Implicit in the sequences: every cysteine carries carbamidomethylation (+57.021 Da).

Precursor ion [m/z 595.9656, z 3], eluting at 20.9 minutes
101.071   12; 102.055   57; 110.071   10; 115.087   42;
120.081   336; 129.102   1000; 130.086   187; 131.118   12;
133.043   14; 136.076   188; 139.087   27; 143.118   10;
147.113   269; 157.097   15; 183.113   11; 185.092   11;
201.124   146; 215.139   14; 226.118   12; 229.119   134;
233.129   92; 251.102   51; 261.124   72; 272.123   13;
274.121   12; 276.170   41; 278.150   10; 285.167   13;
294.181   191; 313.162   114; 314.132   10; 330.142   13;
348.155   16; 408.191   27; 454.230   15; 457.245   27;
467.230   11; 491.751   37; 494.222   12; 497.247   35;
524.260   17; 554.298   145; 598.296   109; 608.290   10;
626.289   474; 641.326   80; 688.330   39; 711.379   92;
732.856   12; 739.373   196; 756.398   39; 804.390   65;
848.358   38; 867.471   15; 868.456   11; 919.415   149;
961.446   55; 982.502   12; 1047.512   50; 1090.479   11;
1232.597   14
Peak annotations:
147.11  y1 +K
294.18  y2 +F
457.25  y3 +Y
554.30  y4 +P
641.33  y5 +S
804.39  y6 +Y
919.42  y7 +D
1047.51  y8 +K
524.26  y8++
313.16  b2 +[+27.9949]-QR
497.25  b4 +PS
626.29  b5 +E
739.37  b6 +I
867.47  b7 +K
982.50  b8 +D
491.75  b8++
1232.60  b10 +YS
129.10  y1-H2O
130.09  y1-NH3
276.17  y2-H2O
285.17  a2
598.30  a5
711.38  a6
157.10  internal-PS-CO
185.09  internal-PS
233.13  internal-PY-CO
251.10  internal-YS
261.12  internal-PY
314.13  internal-PSE
330.14  internal-YSP-H2O
348.16  internal-YSP
408.19  internal-PYF
494.22  internal-KDYS
101.07  immonium Q
102.06  immonium E
120.08  immonium F
136.08  immonium Y
First choice: [+27.9949]-QRPSEIKDYSPYFK, highly likely
Mods: formylation on the N-terminus
Molecular formula: C82H120N20O25
Calculated mass: 1784.8733 Da
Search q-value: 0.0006
From protein: Keratin, type I cytoskeletal 16 (KRT16, P08779)
Position in protein: 156-169
Protein's organism: Homo sapiens

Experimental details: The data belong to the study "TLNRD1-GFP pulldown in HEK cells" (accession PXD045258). Species of origin: Homo sapiens. Sample conditions: strain: HEK293T; material: cell lysate; genotype: transient expression of GFP; treatment: GFP bait (control); medium: DMEM with 10% fetal bovine serum; extract: GFP-Trap pulldown. The proteins had been digested by trypsin. Mass spectrometer Orbitrap Fusion Lumos, fragmentation HCD.